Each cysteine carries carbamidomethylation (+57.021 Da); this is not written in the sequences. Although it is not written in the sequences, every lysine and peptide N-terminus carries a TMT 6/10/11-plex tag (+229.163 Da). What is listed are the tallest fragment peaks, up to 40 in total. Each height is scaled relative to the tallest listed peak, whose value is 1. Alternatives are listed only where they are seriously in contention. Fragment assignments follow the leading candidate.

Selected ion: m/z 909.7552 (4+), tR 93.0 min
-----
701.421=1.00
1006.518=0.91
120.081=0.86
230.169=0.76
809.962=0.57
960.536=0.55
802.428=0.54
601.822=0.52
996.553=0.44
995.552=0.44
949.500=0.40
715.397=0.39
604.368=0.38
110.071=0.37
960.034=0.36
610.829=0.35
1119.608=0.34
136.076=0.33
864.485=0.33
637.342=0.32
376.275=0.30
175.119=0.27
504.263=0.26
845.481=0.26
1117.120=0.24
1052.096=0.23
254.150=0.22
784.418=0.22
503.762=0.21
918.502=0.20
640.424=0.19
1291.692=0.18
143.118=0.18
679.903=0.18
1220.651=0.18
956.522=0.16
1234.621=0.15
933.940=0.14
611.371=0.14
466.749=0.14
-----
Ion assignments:
376.275: y1 +K
604.368: y3 +PM
701.421: y4 +P
864.485: y5 +Y
611.371: y6++ +K
679.903: y7++ +H
809.962: y9++ +PY
845.481: y10++ +A
960.034: y13++ +TGA
995.552: y14++ +A
1052.096: y15++ +L
715.397: b4
802.428: b5 +S
949.500: b6 +F
1006.518: b7 +G
1119.608: b8 +I
1220.651: b9 +T
1291.692: b10 +A
784.418: b5-H2O
918.502: int(PYHKY)
110.071: immonium H
120.081: immonium F
136.076: immonium Y
230.169: tag ion
960.536: y13++ iso1
Best match: ADIWSFGITAIELATGAAPYHKYPPMK
How sure: 99%
Chemical formula: C163[13C]12H266N35[15N]3O43S; Theoretical neutral mass: 3634.9830 Da; Error: +2.4 ppm; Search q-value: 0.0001; Measured neutral mass: 3634.992 Da

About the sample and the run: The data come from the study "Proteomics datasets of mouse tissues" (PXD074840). Species sampled: Mus musculus. Conditions of this sample: strain: C57BL/6N; sex: male and female mixed in TMT set. The peptides result from digestion with trypsin. Fragmentation: HCD; instrument: Orbitrap Exploris 240.